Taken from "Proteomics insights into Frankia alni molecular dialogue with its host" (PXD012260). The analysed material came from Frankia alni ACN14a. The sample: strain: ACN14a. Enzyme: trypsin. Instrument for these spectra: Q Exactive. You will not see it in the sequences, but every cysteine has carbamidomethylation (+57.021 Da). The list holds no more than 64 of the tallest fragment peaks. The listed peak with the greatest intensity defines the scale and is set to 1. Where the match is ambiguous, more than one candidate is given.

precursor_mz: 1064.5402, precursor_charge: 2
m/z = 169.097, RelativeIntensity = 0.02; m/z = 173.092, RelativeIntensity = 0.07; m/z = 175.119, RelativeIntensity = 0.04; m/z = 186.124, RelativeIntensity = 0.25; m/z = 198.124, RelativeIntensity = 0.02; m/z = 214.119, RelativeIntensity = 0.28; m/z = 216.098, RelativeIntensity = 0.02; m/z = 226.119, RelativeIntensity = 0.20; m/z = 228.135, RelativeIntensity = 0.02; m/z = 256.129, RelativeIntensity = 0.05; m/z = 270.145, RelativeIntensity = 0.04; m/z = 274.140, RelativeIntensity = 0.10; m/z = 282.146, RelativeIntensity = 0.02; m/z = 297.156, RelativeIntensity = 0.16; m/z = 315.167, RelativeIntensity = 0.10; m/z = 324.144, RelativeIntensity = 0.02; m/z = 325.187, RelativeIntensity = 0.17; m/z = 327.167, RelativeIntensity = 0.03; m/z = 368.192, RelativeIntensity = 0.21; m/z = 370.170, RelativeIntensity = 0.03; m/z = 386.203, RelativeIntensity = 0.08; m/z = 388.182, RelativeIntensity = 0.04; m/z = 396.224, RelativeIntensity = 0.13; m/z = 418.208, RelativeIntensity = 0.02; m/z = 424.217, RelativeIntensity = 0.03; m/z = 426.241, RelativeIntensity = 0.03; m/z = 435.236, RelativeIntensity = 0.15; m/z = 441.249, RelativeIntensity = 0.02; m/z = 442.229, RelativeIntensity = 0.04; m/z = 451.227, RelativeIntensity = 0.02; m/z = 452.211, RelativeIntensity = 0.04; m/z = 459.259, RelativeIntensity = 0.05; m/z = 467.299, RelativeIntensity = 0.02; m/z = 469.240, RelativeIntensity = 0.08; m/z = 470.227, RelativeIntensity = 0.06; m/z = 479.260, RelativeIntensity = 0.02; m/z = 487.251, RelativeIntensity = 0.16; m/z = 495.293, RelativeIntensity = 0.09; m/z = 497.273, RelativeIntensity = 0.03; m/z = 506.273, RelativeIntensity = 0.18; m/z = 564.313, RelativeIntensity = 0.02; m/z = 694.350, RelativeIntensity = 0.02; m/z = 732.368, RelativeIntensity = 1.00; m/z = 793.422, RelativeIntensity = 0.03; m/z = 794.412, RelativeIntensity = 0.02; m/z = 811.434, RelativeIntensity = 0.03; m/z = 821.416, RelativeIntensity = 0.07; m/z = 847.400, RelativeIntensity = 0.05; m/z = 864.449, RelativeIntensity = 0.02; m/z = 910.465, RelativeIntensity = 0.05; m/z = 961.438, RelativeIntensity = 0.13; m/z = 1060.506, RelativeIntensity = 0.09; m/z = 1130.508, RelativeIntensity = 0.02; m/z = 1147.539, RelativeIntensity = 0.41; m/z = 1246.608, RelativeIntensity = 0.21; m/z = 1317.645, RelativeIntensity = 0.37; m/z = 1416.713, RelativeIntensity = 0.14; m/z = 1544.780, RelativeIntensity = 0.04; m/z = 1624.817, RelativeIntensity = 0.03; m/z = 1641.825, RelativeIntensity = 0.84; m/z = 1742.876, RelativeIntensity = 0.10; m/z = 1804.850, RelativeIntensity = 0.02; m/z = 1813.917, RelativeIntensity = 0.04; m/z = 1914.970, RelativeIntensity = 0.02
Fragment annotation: [(175.119, "y1"), (435.236, "y3"), (506.273, "y4"), (732.368, "y6"), (847.400, "y7"), (961.438, "y8"), (1060.506, "y9"), (1147.539, "y10"), (1246.608, "y11"), (1317.645, "y12"), (1416.713, "y13"), (1544.780, "y14"), (1641.825, "y15"), (821.416, "y15(2+)"), (1742.876, "y16"), (1813.917, "y17"), (1914.970, "y18"), (214.119, "b2"), (315.167, "b3"), (386.203, "b4"), (487.251, "b5"), (811.434, "b8"), (418.208, "y3-NH3"), (1130.508, "y10-NH3"), (297.156, "b3-H2O"), (368.192, "b4-H2O"), (469.240, "b5-H2O"), (470.227, "b5-NH3"), (694.350, "b7-H2O"), (793.422, "b8-H2O"), (794.412, "b8-NH3"), (186.124, "a2"), (459.259, "a5"), (169.097, "int(AP)"), (173.092, "int(TA)"), (198.124, "int(PQ-CO)"), (226.119, "int(PQ)"), (228.135, "int(QV)"), (256.129, "int(TAT-H2O)"), (270.145, "int(ATP)"), (274.140, "int(TAT)"), (325.187, "int(PQV)"), (327.167, "int(TPQ)"), (396.224, "int(PQVA)"), (495.293, "int(PQVAV)")]
Leading candidate: NVTATPQVAVSVNDPEAPYR 99%
Formula: C92H146N26O32
Theoretical neutral mass: 2127.0596 Da
Matched intensity: 92%
Bonds covered: 16 of 19
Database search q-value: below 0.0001
Species: Frankia alni
Residues whose order the peaks leave open: N1-V2, P15-E16, P18-Y19